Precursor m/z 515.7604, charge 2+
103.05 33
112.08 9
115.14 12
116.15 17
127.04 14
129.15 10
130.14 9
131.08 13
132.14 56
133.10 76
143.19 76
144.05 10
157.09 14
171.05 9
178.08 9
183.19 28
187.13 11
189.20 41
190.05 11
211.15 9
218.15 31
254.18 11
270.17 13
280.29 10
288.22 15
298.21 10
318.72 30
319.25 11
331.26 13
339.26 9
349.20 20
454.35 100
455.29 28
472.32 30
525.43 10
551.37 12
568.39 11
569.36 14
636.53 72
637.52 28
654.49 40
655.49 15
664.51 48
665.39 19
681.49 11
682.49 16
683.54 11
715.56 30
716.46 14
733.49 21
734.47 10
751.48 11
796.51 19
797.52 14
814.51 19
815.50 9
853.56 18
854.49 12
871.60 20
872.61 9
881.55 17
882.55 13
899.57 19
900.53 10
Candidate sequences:
1) EWRPIC(+57.02)GI (secure, 99%)
PTMs: carbamidomethylation on C6; Formula: C46H71N13O12S; Precursor error: -0.3 ppm; Share of listed intensity explained: 35%; Neutral mass: 1029.506 Da
Marked peaks: 132.14 (y1), 189.20 (y2), 288.22 (a2), 298.21 (b2-H2O), 331.26 (y3-H2O), 349.20 (y3), 454.35 (b3-H2O), 472.32 (b3), 551.37 (b4-H2O), 569.36 (b4), 664.51 (b5-H2O), 682.49 (b5), 715.56 (y6), 716.46 (y6+i), 814.51 (a6), 881.55 (b7-H2O), 899.57 (b7), 900.53 (b7+i)

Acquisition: The protease here was trypsin. The experiment used HCD for fragmentation. Fragment m/z values are accurate only to about 0.5.